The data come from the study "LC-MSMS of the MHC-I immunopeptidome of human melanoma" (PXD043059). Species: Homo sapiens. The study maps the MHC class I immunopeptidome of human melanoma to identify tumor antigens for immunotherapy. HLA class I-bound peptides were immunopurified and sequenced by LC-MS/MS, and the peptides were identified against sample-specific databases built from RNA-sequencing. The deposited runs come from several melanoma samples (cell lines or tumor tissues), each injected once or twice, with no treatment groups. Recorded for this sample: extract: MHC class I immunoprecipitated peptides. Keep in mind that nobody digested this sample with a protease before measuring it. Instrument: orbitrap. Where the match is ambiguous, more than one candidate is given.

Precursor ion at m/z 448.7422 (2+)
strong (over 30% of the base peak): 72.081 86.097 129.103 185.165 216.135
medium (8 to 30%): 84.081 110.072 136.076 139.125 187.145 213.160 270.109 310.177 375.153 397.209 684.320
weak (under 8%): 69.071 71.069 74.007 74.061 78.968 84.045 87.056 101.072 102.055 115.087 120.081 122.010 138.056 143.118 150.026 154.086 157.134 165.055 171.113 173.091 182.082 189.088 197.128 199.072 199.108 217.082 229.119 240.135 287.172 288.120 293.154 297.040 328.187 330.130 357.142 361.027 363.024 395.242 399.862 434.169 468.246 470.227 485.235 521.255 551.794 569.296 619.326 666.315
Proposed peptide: VIDTASKY
Estimated confidence: secure, 99%
Other candidates: none found
Modifications: none
Chemical formula: C40H65N9O14
Monoisotopic mass: 895.4651 Da
Precursor error: +5.3 ppm
Explained intensity: 68%
Bonds covered: 6 of 7
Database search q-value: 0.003
Taxon: Homo sapiens
Measured neutral mass: 895.470 Da
Residues whose order the peaks leave open: V1-I2
Fragment matches:
  185.17 a2
  86.10 immonium L/I
  72.08 immonium V
  216.14 int. SK
  84.08 immonium K-NH3
  310.18 y2
  213.16 b2
  397.21 y3
  136.08 immonium Y
  684.32 y6
  270.11 int. DTA-H2O
  375.15 int. DTAS
  569.30 y5
  468.25 y4
  217.08 int. DT
  182.08 y1
  199.07 int. DT-H2O
  288.12 int. DTA
  287.17 int. ASK
  74.06 immonium T
  666.32 y6-H2O
  229.12 int. ID
  189.09 int. DT-CO
  328.19 b3
  293.15 y2-NH3
  173.09 int. TA